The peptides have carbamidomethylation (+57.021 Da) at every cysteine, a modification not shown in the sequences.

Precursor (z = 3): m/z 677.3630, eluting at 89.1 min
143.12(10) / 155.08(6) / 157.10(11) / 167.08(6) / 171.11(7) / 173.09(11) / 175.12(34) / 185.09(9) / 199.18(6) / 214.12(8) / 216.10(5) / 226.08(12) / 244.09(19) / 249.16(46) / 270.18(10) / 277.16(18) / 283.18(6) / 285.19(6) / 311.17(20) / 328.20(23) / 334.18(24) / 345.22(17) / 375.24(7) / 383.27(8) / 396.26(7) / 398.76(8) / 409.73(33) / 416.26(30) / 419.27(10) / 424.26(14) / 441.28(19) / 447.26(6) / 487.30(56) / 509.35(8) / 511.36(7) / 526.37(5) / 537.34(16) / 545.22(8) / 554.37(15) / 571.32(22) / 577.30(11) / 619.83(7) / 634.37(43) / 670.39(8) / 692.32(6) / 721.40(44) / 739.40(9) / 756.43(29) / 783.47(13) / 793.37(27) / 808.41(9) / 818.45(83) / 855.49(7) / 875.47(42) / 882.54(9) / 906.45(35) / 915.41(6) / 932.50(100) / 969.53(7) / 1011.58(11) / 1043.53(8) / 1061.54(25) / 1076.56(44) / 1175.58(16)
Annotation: int GI-CO = 143.12, int GP = 155.08, int GV = 157.10, int PS-H2O = 167.08, int GI = 171.11, y1 = 175.12, int PS = 185.09, int VN = 214.12, int NE-CO = 216.10, int NE-H2O = 226.08, int NE = 244.09, int GVL = 270.18, b3-NH3 = 311.17, b3 = 328.20, y3 = 345.22, int GVLI = 383.27, y8++ = 409.73, y4 = 416.26, b4-NH3 = 424.26, b4 = 441.28, y5 = 487.30, a5 = 526.37, b5-NH3 = 537.34, b5 = 554.37, y6 = 634.37, y7 = 721.40, b7-NH3 = 739.40, b7 = 756.43, y8 = 818.45, b8 = 855.49, y9 = 875.47, y10 = 932.50, b9 = 969.53, y11-H2O = 1043.53, y11 = 1061.54, y12 = 1175.58
Peptide: [Carbamyl]-KGVLISDVNEGGPSFAAGIR
Posterior probability: 85%
Precursor mass error: +3.9 ppm
Bond coverage: 15 of 19
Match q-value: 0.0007
From protein: Protease Do (degP, A0A0S4KWP4)
Location: 315-334
Taxon: Candidatus Nitrospira
Order not fixed by the main ion series: K1-V3, S6-D7, G18-I19

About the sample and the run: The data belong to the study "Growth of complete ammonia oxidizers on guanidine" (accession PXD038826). Organism(s): Candidatus Nitrospira inopinata. The peptides result from digestion with trypsin. Which instrument and fragmentation? Q Exactive HF and HCD.